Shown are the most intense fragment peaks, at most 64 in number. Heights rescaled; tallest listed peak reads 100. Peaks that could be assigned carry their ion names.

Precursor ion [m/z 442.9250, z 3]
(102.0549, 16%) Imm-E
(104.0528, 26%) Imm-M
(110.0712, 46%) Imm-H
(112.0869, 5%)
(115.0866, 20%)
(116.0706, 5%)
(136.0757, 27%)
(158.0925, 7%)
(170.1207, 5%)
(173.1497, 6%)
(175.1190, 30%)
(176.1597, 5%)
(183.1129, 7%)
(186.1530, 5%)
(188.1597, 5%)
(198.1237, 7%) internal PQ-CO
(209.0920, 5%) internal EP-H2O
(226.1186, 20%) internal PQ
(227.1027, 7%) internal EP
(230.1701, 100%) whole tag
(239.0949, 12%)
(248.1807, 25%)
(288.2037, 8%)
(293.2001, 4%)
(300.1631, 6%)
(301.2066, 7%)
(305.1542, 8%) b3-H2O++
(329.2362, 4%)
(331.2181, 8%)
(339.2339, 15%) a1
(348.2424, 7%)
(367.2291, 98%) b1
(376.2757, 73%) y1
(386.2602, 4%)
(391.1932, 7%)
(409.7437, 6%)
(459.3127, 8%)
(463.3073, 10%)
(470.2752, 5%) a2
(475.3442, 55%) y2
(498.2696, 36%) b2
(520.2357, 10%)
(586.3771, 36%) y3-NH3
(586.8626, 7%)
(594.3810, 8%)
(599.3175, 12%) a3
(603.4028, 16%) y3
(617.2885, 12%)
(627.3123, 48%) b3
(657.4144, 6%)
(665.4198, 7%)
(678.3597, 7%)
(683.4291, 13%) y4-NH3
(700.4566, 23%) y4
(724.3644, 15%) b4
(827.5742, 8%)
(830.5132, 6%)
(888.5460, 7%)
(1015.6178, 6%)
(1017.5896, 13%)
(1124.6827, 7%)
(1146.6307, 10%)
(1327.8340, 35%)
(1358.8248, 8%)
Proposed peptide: (+229.16)-HMEPQVK(+229.16) - almost certain, 99%
Modifications: a TMT 6/10/11-plex tag on the N-terminus and a TMT 6/10/11-plex tag on K7
Elemental formula: C53[13C]8H101N13[15N]2O15S
Precursor mass error: +0.0 ppm
Bond coverage: 6 of 6
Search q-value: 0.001
Observed mass: 1325.753 Da
Order taken from the database: none

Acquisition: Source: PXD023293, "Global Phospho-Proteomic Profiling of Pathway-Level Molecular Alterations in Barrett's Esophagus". The sample under study is from Homo sapiens. Recorded for this sample: material: esophageal biopsy; multiplexed: Barrett's esophagus, paired adjacent normal and non-Barrett's control biopsies. Proteins were subjected to digestion with trypsin. The mass spectrometer used for acquisition was Q Exactive HF-X. Where isotope peaks gave a fragment's charge, it was converted to its singly charged m/z.